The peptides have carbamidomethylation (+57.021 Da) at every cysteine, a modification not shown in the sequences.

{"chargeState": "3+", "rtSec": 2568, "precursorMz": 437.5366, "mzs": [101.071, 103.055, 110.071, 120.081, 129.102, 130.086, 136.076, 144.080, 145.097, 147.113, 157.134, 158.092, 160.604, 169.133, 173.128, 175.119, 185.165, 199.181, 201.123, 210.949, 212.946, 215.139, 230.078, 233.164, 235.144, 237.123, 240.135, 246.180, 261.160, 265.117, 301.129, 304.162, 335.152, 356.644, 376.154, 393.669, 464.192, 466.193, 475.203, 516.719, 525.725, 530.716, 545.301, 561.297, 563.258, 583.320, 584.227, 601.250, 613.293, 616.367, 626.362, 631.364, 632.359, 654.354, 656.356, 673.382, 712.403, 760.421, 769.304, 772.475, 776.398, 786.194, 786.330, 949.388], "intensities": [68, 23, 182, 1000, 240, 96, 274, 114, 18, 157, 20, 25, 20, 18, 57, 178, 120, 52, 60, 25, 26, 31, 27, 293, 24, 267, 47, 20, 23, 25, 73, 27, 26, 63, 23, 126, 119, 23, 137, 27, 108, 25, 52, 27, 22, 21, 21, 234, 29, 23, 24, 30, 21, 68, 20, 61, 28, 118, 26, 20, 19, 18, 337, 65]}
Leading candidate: FLTYGQHCER (99%)
Explained intensity: 67%
Bond coverage: 7 of 9
Assigned peaks:
175.119  y_1
304.162  y_2
464.192  y_3
601.250  y_4
301.129  y_4++
786.330  y_6
393.669  y_6++
949.388  y_7
475.203  y_7++
525.725  y_8++
261.160  b_2
158.092  y_1-NH3
584.227  y_4-NH3
356.644  y_5-NH3++
769.304  y_6-NH3
466.193  y_7-H2O++
516.719  y_8-H2O++
233.164  a_2
215.139  internal LT
237.123  internal TY-CO
265.117  internal TY
101.071  imm(Q)
110.071  imm(H)
120.081  imm(F)
136.076  imm(Y)

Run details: Sample organism: Homo sapiens. Conditions of this sample: material: ejaculated spermatozoa. Digested with trypsin. Fragmented by HCD.